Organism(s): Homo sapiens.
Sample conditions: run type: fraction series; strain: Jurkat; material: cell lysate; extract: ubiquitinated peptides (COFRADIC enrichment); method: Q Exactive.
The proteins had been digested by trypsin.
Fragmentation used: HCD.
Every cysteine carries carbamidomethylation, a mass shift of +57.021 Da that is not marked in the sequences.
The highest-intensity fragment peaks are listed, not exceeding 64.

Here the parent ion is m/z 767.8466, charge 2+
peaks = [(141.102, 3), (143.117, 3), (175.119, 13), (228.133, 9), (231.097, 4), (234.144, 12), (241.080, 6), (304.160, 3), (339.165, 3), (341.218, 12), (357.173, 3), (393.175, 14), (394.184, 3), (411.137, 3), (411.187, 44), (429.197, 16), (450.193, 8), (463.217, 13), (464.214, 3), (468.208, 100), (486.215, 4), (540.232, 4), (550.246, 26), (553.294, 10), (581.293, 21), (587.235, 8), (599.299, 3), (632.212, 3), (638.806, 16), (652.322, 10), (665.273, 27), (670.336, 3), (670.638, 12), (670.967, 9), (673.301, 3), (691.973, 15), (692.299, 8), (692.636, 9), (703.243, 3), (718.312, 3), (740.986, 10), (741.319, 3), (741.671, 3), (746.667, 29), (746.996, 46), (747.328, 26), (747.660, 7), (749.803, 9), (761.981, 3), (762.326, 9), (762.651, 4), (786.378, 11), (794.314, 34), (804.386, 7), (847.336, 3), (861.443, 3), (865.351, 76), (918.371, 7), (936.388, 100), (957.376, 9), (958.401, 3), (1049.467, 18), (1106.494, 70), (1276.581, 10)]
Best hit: EEK(+42.01)GLAAEDSGGDSK
Posterior probability: 99%
PTMs: acetylation on K3
Formula: C61H99N17O29
Monoisotopic mass: 1533.6795 Da
Mass error: -0.5 ppm
Intensity explained: 66%
From protein: N-alpha-acetyltransferase 10 (NAA10, P41227)
Residues: 196-210
Taxon: Homo sapiens
Measured neutral mass: 1533.679 Da
Stretches of unproven order: G11-D13, S14-K15
Assigned peaks: {"234.14": "y2", "463.22": "y5", "550.25": "y6", "665.27": "y7", "794.31": "y8", "865.35": "y9", "936.39": "y10", "1049.47": "y11", "1106.49": "y12", "638.81": "y13^2", "429.20": "b3", "486.22": "b4", "599.30": "b5", "670.34": "b6", "847.34": "y9-H2O", "918.37": "y10-H2O", "241.08": "b2-H2O", "411.19": "b3-H2O", "468.21": "b4-H2O", "581.29": "b5-H2O", "652.32": "b6-H2O", "231.10": "a2", "228.13": "internal K(+42.01)G", "339.17": "internal EK(+42.01)G-H2O", "341.22": "internal K(+42.01)GL", "357.17": "internal EK(+42.01)G", "143.12": "imm K(ac)"}